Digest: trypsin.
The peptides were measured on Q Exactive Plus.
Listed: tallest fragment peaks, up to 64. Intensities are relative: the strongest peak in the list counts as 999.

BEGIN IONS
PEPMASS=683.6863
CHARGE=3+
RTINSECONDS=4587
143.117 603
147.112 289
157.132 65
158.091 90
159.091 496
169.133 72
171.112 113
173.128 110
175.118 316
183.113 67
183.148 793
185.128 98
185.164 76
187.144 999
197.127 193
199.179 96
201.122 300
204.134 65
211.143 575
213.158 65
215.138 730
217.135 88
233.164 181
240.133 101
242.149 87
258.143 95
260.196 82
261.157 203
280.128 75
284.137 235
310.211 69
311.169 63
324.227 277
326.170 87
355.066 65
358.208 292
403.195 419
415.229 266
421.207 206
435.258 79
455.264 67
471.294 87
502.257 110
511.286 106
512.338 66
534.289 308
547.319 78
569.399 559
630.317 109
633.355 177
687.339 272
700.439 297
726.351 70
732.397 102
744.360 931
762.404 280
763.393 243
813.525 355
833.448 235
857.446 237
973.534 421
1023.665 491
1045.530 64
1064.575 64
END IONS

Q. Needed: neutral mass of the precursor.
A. 2048.037 Da; that is (m/z − 1.00728) times 3.

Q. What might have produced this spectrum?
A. (cam)-LSYIVEPWFLGGGASGPGGK
Match probability: 0.85

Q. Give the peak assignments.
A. y10 (744.360), a1 (143.117), imm(W) (159.091), b3-H2O (403.195), b4 (534.289), y4 (358.208), y1 (147.112), b6 (762.404), y9 (687.339), y5 (415.229), y11 (857.446), b3 (421.207), y3 (261.157), b5 (633.355), b1 (171.112), y6 (502.257), y8 (630.317), b2-H2O (240.133), b2 (258.143), int(VEP) (326.170), y10-H2O (726.351), y2 (204.134), b8 (1045.530)

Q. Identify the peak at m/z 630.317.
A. m/z 630.317 is y8: the last 8 residues (GASGPGGK), charge 1+.

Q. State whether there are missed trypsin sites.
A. None present.

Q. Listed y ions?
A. y1, y2, y3, y4, y5, y6, y8, y9, y10 and y11.

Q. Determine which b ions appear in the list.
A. b1, b2, b3, b4, b5, b6 and b8.